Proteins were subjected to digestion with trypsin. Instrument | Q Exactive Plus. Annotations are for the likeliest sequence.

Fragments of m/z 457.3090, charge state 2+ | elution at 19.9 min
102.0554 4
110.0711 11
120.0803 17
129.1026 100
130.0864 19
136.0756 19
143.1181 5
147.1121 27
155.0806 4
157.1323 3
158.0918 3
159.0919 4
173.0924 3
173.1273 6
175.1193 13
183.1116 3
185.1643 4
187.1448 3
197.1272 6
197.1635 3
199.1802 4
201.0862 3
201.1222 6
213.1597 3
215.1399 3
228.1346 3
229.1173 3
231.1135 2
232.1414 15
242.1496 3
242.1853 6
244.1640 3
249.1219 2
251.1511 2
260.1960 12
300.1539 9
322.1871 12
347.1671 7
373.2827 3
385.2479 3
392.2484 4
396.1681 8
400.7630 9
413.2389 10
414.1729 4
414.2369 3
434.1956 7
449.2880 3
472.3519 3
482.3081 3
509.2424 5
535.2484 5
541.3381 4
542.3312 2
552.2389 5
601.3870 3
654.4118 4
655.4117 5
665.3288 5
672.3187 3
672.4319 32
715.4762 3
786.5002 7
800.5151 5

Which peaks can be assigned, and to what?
{"147.11": "y1", "260.20": "y2", "373.28": "y3", "472.35": "y4", "601.39": "y5", "672.43": "y6", "800.52": "y7", "400.76": "y7++", "242.19": "b2", "541.34": "b5", "654.41": "b6", "129.10": "y1-H2O", "130.09": "y1-NH3", "655.41": "y6-NH3", "392.25": "y7-NH3++", "300.15": "internal AEV", "413.24": "internal AEVI", "102.06": "E immonium"}

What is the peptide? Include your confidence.
LKAEVIIK, 0.99
Further peaks fit a co-eluting peptide: EFHIYM[Oxidation]TSDGR, charge 3, m/z 457.87; its peaks: y1 175.12, y2 232.14, y3 347.17, b3 414.17, y4 434.20, y5 535.25